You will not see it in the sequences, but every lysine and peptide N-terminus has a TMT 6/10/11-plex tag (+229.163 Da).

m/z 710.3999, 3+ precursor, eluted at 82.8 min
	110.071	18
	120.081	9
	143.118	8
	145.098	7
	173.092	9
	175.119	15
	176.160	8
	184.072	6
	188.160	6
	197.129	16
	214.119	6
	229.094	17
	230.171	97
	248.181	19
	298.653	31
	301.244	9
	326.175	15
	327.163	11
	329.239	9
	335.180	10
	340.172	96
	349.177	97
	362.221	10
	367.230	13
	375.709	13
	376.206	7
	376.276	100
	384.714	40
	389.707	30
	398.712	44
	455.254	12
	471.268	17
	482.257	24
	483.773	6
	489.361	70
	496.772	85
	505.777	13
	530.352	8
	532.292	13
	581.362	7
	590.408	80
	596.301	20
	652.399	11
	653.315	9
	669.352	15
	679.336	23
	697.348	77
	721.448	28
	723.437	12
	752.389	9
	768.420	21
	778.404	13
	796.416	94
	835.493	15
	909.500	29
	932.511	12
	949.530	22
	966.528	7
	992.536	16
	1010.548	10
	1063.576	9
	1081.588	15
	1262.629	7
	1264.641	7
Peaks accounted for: 110.071 H immonium, 145.098 int TA-CO, 173.092 int TA, 214.119 int VN, 229.094 int NN, 230.171 intact tag, 298.653 b3++, 340.172 b4-H2O++, 349.177 b4++, 367.230 b1, 376.276 y1, 389.707 b5-H2O++, 398.712 b5++, 455.254 b6++, 482.257 b2, 489.361 y2, 496.772 b7-H2O++, 505.777 b7++, 532.292 b8-H2O++, 590.408 y3, 596.301 b3, 669.352 a4, 679.336 b4-H2O, 697.348 b4, 721.448 y4, 768.420 a5, 778.404 b5-H2O, 796.416 b5, 835.493 y5, 909.500 b6, 932.511 y6-NH3, 949.530 y6, 992.536 b7-H2O, 1010.548 b7, 1063.576 b8-H2O, 1081.588 b8
Possible peptides:
- HDNTVITAVNNMTLK, probability 0.99
Chemical formula: C86[13C]8H159N23[15N]2O28S; Calculated monoisotopic mass: 2128.1716 Da; Explained intensity: 80%; Bond coverage: 14 of 14; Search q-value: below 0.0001; Protein: PH-interacting protein (PHIP, Q8WWQ0); Protein's organism: Homo sapiens; Order not fixed by the main ion series: none

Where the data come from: Sample organism: Homo sapiens. The study asks how homozygous knockout of HBB in the human erythroid progenitor cell line HUDEP2 leads to up-regulation of HBG1/2 (fetal globin). Wild-type and HBB-knockout cells (three biological replicates each) were compared by ATAC-seq, RNA-seq, TMT-labelled proteomics and TiO2-enriched phosphoproteomics. FASP trypsin digestion, 6-plex TMT labelling, HPLC peptide fractionation, TiO2 phosphopeptide enrichment; nano-LC (EASY-nLC 1000) C18 gradient with formic acid/acetonitrile, Orbitrap Exploris 480, DDA top-15 HCD. Sample conditions: strain: HUDEP2; material: cells; mixed conditions: wild type and HBB knockout. Digestion protease: trypsin. Precursor fragmentation: HCD.